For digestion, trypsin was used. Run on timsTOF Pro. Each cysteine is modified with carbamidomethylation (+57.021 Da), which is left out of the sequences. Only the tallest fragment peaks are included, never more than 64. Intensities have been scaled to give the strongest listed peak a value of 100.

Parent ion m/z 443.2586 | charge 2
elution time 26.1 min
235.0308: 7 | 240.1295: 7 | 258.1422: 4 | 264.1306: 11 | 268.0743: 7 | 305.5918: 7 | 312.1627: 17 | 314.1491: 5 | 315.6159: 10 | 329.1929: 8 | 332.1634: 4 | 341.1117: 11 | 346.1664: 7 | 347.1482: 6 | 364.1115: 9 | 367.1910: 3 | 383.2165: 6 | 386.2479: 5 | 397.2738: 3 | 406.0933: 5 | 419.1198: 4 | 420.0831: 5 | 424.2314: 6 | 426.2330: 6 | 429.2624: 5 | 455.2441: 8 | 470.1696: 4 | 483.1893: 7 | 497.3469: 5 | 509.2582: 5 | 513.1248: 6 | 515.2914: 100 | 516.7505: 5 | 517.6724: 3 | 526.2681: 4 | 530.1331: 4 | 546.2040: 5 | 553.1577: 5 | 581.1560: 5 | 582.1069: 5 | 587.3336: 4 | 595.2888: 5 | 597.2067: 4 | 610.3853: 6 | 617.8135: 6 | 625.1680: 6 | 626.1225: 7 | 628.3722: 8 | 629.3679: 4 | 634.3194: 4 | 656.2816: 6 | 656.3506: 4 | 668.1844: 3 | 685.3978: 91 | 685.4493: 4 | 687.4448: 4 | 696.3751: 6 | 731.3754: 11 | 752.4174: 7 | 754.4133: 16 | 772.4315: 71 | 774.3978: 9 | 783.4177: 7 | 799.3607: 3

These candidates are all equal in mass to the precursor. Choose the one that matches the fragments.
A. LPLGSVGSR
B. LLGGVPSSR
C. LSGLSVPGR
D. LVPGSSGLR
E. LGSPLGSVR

C fits best. Compare the matched b and y ions: 1 for A, 1 for B, 6 for C, 1 for D and 3 for E.

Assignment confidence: very high, 99%
Fragment ions:
  329.1929 y(3) +PGR
  515.2914 y(5) +SV
  628.3722 y(6) +L
  685.3978 y(7) +G
  772.4315 y(8) +S
  258.1422 b(3) +LSG
  312.1627 y(3)-NH3
  754.4133 y(8)-H2O
  240.1295 b(3)-H2O